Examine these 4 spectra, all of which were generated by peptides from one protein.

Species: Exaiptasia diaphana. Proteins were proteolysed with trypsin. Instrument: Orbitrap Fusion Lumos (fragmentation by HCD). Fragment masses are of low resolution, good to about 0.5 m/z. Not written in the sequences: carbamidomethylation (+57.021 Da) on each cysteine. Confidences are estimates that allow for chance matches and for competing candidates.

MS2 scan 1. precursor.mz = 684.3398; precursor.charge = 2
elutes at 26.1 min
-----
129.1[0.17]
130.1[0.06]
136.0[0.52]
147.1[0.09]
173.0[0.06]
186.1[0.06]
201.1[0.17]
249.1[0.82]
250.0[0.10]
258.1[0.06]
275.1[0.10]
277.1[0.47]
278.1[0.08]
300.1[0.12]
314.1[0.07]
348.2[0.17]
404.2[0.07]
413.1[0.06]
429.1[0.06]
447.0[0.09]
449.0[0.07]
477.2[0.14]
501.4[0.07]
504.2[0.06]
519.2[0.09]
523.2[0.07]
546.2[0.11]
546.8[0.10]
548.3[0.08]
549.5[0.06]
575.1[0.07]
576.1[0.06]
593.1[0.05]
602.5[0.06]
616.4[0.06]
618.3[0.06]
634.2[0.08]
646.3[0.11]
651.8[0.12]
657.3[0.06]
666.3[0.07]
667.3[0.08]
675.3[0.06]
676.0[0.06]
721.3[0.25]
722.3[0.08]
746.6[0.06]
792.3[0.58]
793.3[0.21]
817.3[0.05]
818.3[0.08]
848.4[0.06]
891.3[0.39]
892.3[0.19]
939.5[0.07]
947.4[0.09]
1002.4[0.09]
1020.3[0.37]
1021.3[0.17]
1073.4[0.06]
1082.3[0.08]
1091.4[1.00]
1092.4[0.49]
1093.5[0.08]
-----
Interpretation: YLAEVASDDEKK
Posterior probability: 99%
Fragment matches:
-----
129.1[0.17] = y1-H2O
130.1[0.06] = none
136.0[0.52] = none
147.1[0.09] = y1
173.0[0.06] = none
186.1[0.06] = none
201.1[0.17] = none
249.1[0.82] = a2
250.0[0.10] = none
258.1[0.06] = y2-NH3
275.1[0.10] = y2
277.1[0.47] = b2
278.1[0.08] = none
300.1[0.12] = none
314.1[0.07] = none
348.2[0.17] = b3
404.2[0.07] = y3
413.1[0.06] = none
429.1[0.06] = none
447.0[0.09] = none
449.0[0.07] = none
477.2[0.14] = b4
501.4[0.07] = none
504.2[0.06] = none
519.2[0.09] = y4
523.2[0.07] = none
546.2[0.11] = y10^2
546.8[0.10] = none
548.3[0.08] = a5
549.5[0.06] = none
575.1[0.07] = none
576.1[0.06] = none
593.1[0.05] = none
602.5[0.06] = none
616.4[0.06] = none
618.3[0.06] = none
634.2[0.08] = y5
646.3[0.11] = none
651.8[0.12] = none
657.3[0.06] = none
666.3[0.07] = none
667.3[0.08] = none
675.3[0.06] = prec-H2O^2
676.0[0.06] = none
721.3[0.25] = y6
722.3[0.08] = y6 iso1
746.6[0.06] = none
792.3[0.58] = y7
793.3[0.21] = y7 iso1
817.3[0.05] = none
818.3[0.08] = none
848.4[0.06] = none
891.3[0.39] = y8
892.3[0.19] = y8 iso1
939.5[0.07] = none
947.4[0.09] = none
1002.4[0.09] = y9-H2O
1020.3[0.37] = y9
1021.3[0.17] = y9 iso1
1073.4[0.06] = y10-H2O
1082.3[0.08] = none
1091.4[1.00] = y10
1092.4[0.49] = y10 iso1
1093.5[0.08] = none
-----

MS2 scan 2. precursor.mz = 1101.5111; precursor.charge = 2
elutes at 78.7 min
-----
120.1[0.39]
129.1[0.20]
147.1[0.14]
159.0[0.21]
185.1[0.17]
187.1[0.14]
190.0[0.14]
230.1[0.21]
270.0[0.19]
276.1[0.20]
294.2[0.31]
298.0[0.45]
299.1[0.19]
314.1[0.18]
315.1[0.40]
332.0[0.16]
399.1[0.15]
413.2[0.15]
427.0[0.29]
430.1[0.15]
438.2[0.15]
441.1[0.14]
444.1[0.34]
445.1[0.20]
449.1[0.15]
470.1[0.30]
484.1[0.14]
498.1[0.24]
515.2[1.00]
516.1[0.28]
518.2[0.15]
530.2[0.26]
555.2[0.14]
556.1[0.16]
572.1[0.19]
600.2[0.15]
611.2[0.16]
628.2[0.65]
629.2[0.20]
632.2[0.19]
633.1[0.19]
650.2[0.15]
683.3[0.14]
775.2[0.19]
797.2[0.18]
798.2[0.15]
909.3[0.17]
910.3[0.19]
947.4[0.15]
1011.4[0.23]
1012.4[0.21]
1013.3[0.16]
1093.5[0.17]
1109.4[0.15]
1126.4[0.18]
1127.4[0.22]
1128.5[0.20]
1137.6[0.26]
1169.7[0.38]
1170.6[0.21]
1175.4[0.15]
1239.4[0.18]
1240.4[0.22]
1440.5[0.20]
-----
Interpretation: DAFDNSIAELDTLDEDKYK
Posterior probability: 99%
Fragment matches:
-----
120.1[0.39] = Imm-F
129.1[0.20] = y1-H2O
147.1[0.14] = y1
159.0[0.21] = a2
185.1[0.17] = none
187.1[0.14] = b2
190.0[0.14] = none
230.1[0.21] = none
270.0[0.19] = none
276.1[0.20] = none
294.2[0.31] = none
298.0[0.45] = none
299.1[0.19] = none
314.1[0.18] = none
315.1[0.40] = none
332.0[0.16] = none
399.1[0.15] = none
413.2[0.15] = none
427.0[0.29] = none
430.1[0.15] = none
438.2[0.15] = y3
441.1[0.14] = none
444.1[0.34] = none
445.1[0.20] = none
449.1[0.15] = b4
470.1[0.30] = none
484.1[0.14] = none
498.1[0.24] = none
515.2[1.00] = none
516.1[0.28] = none
518.2[0.15] = none
530.2[0.26] = none
555.2[0.14] = none
556.1[0.16] = none
572.1[0.19] = none
600.2[0.15] = none
611.2[0.16] = none
628.2[0.65] = none
629.2[0.20] = none
632.2[0.19] = b6-H2O
633.1[0.19] = none
650.2[0.15] = b6
683.3[0.14] = none
775.2[0.19] = none
797.2[0.18] = y6
798.2[0.15] = none
909.3[0.17] = none
910.3[0.19] = y7
947.4[0.15] = none
1011.4[0.23] = y8
1012.4[0.21] = none
1013.3[0.16] = none
1093.5[0.17] = none
1109.4[0.15] = y9-NH3
1126.4[0.18] = y9
1127.4[0.22] = none
1128.5[0.20] = none
1137.6[0.26] = none
1169.7[0.38] = none
1170.6[0.21] = none
1175.4[0.15] = none
1239.4[0.18] = y10
1240.4[0.22] = none
1440.5[0.20] = none
-----

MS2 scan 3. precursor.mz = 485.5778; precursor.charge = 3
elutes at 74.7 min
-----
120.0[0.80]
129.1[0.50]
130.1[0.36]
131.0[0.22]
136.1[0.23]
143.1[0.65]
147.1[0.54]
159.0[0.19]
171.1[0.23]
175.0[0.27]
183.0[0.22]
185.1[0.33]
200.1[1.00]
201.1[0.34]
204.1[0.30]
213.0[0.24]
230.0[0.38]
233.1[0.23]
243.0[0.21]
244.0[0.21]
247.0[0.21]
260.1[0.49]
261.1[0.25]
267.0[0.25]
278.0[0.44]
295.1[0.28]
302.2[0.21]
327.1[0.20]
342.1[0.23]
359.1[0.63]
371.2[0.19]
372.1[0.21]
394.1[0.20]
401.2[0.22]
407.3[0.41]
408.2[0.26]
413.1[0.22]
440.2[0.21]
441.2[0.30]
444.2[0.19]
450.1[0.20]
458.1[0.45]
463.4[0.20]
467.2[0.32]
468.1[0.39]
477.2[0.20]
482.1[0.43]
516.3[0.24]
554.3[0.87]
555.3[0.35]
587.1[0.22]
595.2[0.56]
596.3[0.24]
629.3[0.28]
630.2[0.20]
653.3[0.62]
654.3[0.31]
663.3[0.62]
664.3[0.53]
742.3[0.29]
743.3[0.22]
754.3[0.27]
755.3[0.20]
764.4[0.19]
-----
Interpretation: DNEVESQVFFLK
Posterior probability: 99%
Fragment matches:
-----
120.0[0.80] = Imm-F
129.1[0.50] = none
130.1[0.36] = none
131.0[0.22] = none
136.1[0.23] = none
143.1[0.65] = none
147.1[0.54] = y1
159.0[0.19] = none
171.1[0.23] = none
175.0[0.27] = none
183.0[0.22] = none
185.1[0.33] = none
200.1[1.00] = none
201.1[0.34] = none
204.1[0.30] = none
213.0[0.24] = b2-NH3
230.0[0.38] = b2
233.1[0.23] = none
243.0[0.21] = none
244.0[0.21] = none
247.0[0.21] = none
260.1[0.49] = y2
261.1[0.25] = none
267.0[0.25] = none
278.0[0.44] = none
295.1[0.28] = none
302.2[0.21] = none
327.1[0.20] = none
342.1[0.23] = b3-NH3
359.1[0.63] = b3
371.2[0.19] = none
372.1[0.21] = none
394.1[0.20] = none
401.2[0.22] = none
407.3[0.41] = y3
408.2[0.26] = none
413.1[0.22] = none
440.2[0.21] = none
441.2[0.30] = none
444.2[0.19] = none
450.1[0.20] = none
458.1[0.45] = b4
463.4[0.20] = none
467.2[0.32] = none
468.1[0.39] = none
477.2[0.20] = none
482.1[0.43] = none
516.3[0.24] = none
554.3[0.87] = y4
555.3[0.35] = y4 iso1
587.1[0.22] = b5
595.2[0.56] = none
596.3[0.24] = none
629.3[0.28] = none
630.2[0.20] = none
653.3[0.62] = y5
654.3[0.31] = y5 iso1
663.3[0.62] = none
664.3[0.53] = none
742.3[0.29] = none
743.3[0.22] = none
754.3[0.27] = none
755.3[0.20] = none
764.4[0.19] = y6-NH3
-----

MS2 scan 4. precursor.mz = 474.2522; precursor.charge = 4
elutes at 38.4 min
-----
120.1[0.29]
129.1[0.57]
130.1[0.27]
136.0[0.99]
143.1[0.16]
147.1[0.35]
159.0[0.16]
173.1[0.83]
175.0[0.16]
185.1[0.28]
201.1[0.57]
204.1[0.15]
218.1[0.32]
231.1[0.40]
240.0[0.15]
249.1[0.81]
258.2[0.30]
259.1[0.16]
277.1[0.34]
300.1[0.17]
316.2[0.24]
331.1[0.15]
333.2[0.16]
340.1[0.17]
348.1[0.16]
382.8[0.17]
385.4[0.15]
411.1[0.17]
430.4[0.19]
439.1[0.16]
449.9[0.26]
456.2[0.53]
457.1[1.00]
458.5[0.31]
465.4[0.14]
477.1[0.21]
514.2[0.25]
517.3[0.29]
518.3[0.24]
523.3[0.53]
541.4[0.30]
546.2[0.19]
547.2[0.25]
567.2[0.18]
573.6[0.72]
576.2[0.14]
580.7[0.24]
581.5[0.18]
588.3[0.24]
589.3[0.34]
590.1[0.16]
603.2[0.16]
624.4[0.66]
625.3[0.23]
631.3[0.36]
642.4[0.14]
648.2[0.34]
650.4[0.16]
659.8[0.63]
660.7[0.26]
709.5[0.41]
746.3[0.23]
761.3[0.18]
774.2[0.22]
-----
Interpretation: YLAEVASDDEKKDVIAK
Posterior probability: 99%
Fragment matches:
-----
120.1[0.29] = none
129.1[0.57] = y1-H2O
130.1[0.27] = none
136.0[0.99] = Imm-Y
143.1[0.16] = none
147.1[0.35] = y1
159.0[0.16] = none
173.1[0.83] = none
175.0[0.16] = none
185.1[0.28] = none
201.1[0.57] = none
204.1[0.15] = none
218.1[0.32] = y2
231.1[0.40] = none
240.0[0.15] = none
249.1[0.81] = a2
258.2[0.30] = none
259.1[0.16] = none
277.1[0.34] = b2
300.1[0.17] = none
316.2[0.24] = none
331.1[0.15] = y3
333.2[0.16] = none
340.1[0.17] = none
348.1[0.16] = b3
382.8[0.17] = none
385.4[0.15] = none
411.1[0.17] = none
430.4[0.19] = y4
439.1[0.16] = none
449.9[0.26] = none
456.2[0.53] = none
457.1[1.00] = none
458.5[0.31] = none
465.4[0.14] = none
477.1[0.21] = b4
514.2[0.25] = none
517.3[0.29] = none
518.3[0.24] = none
523.3[0.53] = y9^2
541.4[0.30] = none
546.2[0.19] = none
547.2[0.25] = b10^2
567.2[0.18] = none
573.6[0.72] = none
576.2[0.14] = b5
580.7[0.24] = none
581.5[0.18] = none
588.3[0.24] = none
589.3[0.34] = none
590.1[0.16] = none
603.2[0.16] = none
624.4[0.66] = y11^2
625.3[0.23] = none
631.3[0.36] = none
642.4[0.14] = none
648.2[0.34] = none
650.4[0.16] = none
659.8[0.63] = y12^2
660.7[0.26] = none
709.5[0.41] = y13^2
746.3[0.23] = none
761.3[0.18] = none
774.2[0.22] = none
-----

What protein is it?
14-3-3 domain-containing protein (A0A913XGI1).

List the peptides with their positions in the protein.
DNEVESQVFFLK (113-124), YLAEVASDDEKK (132-143), YLAEVASDDEKKDVIAK (132-148), DAFDNSIAELDTLDEDKYK (197-215).

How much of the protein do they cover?
They account for 48 of the protein's 244 residues (20%).